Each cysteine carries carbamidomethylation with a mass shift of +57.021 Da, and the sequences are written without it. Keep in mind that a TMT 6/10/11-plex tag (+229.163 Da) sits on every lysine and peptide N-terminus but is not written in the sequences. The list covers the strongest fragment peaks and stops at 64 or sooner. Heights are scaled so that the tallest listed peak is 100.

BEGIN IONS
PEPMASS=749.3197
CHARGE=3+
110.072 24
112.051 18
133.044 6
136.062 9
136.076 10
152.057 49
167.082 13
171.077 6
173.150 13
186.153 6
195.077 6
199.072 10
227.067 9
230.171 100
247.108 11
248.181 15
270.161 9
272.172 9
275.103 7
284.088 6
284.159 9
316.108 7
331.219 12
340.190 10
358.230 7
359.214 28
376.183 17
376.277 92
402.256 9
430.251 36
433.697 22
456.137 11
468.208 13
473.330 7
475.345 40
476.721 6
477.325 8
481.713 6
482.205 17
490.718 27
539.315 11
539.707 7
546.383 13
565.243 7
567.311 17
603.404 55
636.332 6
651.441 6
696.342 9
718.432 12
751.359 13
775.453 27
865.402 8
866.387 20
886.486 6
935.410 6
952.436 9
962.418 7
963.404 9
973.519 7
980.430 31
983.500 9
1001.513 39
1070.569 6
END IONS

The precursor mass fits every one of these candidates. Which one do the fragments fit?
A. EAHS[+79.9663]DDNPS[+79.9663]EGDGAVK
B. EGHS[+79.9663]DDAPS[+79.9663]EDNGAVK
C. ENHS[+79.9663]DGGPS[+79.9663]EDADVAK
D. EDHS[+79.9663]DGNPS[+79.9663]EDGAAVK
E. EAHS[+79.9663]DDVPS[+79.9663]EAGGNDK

Option: A; peptide: EAHS[+79.9663]DDNPS[+79.9663]EGDGAVK.

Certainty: confident
Assignments: 110.072 Imm-H, 230.171 whole tag, 284.159 b3(2+), 331.219 a1, 359.214 b1, 376.183 b5-H3PO4(2+), 376.277 y1, 402.256 a2, 430.251 b2, 433.697 b6-H3PO4(2+), 475.345 y2, 490.718 b7-H3PO4(2+), 539.315 a3, 539.707 b7(2+), 546.383 y3, 567.311 b3, 603.404 y4, 636.332 b4-H3PO4, 718.432 y5, 751.359 b5-H3PO4, 775.453 y6, 866.387 b6-H3PO4, 886.486 y7-H2O, 973.519 y8-H3PO4, 980.430 b7-H3PO4, 1070.569 y9-H3PO4